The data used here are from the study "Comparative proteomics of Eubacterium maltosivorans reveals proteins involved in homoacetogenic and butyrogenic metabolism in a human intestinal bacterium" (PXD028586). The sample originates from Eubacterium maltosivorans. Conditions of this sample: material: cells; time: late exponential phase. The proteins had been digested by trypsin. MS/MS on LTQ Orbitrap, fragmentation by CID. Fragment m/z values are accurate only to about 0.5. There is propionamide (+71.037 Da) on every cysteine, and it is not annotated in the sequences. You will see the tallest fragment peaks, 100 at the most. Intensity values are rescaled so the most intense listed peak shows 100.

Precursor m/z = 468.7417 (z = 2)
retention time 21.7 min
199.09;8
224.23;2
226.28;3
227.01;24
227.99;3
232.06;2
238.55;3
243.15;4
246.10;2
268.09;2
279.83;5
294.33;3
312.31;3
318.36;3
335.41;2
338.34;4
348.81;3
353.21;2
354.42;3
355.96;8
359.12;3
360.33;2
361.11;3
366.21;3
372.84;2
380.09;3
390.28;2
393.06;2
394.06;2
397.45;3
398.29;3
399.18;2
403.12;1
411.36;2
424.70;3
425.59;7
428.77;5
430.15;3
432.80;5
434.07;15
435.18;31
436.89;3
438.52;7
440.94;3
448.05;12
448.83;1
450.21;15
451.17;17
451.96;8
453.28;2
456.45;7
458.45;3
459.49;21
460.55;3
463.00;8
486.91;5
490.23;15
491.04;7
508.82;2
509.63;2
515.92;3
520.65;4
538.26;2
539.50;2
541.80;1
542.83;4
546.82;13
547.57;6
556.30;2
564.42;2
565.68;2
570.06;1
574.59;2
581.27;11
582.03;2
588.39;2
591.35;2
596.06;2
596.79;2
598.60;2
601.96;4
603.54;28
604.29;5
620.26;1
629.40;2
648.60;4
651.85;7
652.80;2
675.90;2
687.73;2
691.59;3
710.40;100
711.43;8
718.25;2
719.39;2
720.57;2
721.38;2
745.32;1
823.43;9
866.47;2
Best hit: ILEENYR, probability 98%
Calculated monoisotopic mass: 935.4712 Da
Intensity explained: 39%
Bonds covered: 2 of 6
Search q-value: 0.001
Protein match: Methyltransferase domain-containing protein (CPZ25_009745, A0A4P9CA13)
Residues: 705-711
Precursor neutral mass: 935.469 Da
Order taken from the database: E3-R7
Identified fragments:
199.09,a2
227.01,b2
434.07,y3-H2O
435.18,y3-NH3
459.49,parent-H2O++
581.27,y4 or b5-H2O
710.40,y5
711.43,y5 13C
823.43,y6